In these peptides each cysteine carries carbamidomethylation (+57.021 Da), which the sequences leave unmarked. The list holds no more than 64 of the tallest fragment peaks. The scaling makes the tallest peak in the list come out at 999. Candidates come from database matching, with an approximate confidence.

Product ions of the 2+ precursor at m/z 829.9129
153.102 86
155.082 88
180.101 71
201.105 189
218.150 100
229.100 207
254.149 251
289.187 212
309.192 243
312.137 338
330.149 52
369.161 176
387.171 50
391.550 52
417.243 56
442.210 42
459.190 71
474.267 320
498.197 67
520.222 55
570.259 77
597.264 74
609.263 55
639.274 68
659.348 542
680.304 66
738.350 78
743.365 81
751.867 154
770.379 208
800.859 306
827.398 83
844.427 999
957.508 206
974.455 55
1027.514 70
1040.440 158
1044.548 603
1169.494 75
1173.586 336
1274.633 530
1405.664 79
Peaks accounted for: 218.15 -> y2; 289.19 -> y3; 417.24 -> y4; 474.27 -> y5; 659.35 -> y7; 844.43 -> y9; 957.51 -> y10; 1044.55 -> y11; 1173.59 -> y12; 1274.63 -> y13; 1405.66 -> y14; 751.87 -> y15 2+; 254.15 -> b3; 770.38 -> y8-NH3; 827.40 -> y9-NH3; 1027.51 -> y11-NH3; 597.26 -> b6-H2O; 155.08 -> int(GP); 201.11 -> int(PM-CO); 229.10 -> int(PM); 312.14 -> int(PMT-H2O); 330.15 -> int(PMT); 387.17 -> int(GPMT); 459.19 -> int(PMTE)
Possible identities:
- VGPMTESLGQGQGQAAK (confidence 99%)
Modified residues: none
Elemental formula: C68H115N21O25S
Error: +1.1 ppm
Matched intensity: 76%
From protein: Apolipoprotein A-II (LOC106605687, A0A1S3RYP1)
Species: Salmo salar
Observed mass: 1657.811 Da

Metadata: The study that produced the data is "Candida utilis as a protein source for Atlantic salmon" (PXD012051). Species: Salmo salar. Sample details: material: blood plasma. Peptides were generated by digestion with trypsin. MS used: Q Exactive.